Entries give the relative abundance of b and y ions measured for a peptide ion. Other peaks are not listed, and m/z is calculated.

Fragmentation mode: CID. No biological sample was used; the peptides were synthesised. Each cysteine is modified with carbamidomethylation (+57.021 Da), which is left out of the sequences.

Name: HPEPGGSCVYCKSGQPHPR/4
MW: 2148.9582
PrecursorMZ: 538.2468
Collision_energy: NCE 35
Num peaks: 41
169.43 10 y4+++
235.12 60 b2
253.65 50 y4++
260.14 10 y7+++
272.17 50 y2
331.65 40 b7++
346.19 60 y6++
356.18 20 y9+++
364.16 20 b3
389.70 20 y7++
409.23 30 y3
410.53 70 y10+++
411.66 30 b8++
443.56 30 y11+++
453.75 50 y8++
461.21 30 b4
487.21 10 b13+++
496.90 60 y12+++
506.28 999 y4
525.91 90 y13+++
563.92 10 y15+++
575.26 30 b6
596.28 190 y16+++
615.30 350 y10++
622.74 10 b11++
634.34 30 y5
639.29 10 y17+++
662.29 30 b7
664.83 180 y11++
671.64 50 y18+++
686.79 10 b12++
691.36 80 y6
744.85 20 y12++
758.82 170 b14++
778.40 20 y7
816.87 10 y14++
822.32 40 b8
822.85 70 b15++
845.38 20 y15++
893.91 40 y16++
921.39 20 b9

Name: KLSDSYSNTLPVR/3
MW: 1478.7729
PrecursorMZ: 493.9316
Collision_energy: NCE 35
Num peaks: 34
175.12 60 y1
186.12 40 y3++
222.63 20 b4++
242.19 80 b2
266.14 10 b5++
274.19 70 y2
293.19 20 y5++
329.22 30 b3
347.67 30 b6++
350.21 70 y6++
371.24 999 y3
391.19 70 b7++
393.73 30 y7++
444.25 90 b4
448.21 70 b8++
475.26 220 y8++
484.32 609 y4
498.74 20 b9++
518.77 30 y9++
531.28 60 b5
555.28 669 b10++
576.29 30 y10++
585.37 90 y5
603.80 100 b11++
619.80 90 y11++
653.34 50 b12++
676.35 549 y12++
694.34 160 b6
699.41 30 y6
781.37 100 b7
786.45 20 y7
895.42 50 b8
996.46 30 b9
1109.55 10 b10

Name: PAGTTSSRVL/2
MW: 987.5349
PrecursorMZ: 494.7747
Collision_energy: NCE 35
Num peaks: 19
169.10 250 b2
226.12 140 b3
231.17 50 y2
327.17 190 b4
379.69 320 b8++
382.22 20 y7++
387.27 70 y3
428.21 180 b5
429.23 729 b9++
446.25 10 y9++
474.30 210 y4
515.25 40 b6
561.34 440 y5
662.38 619 y6
758.38 60 b8
763.43 140 y7
820.45 999 y8
857.45 50 b9
891.49 280 y9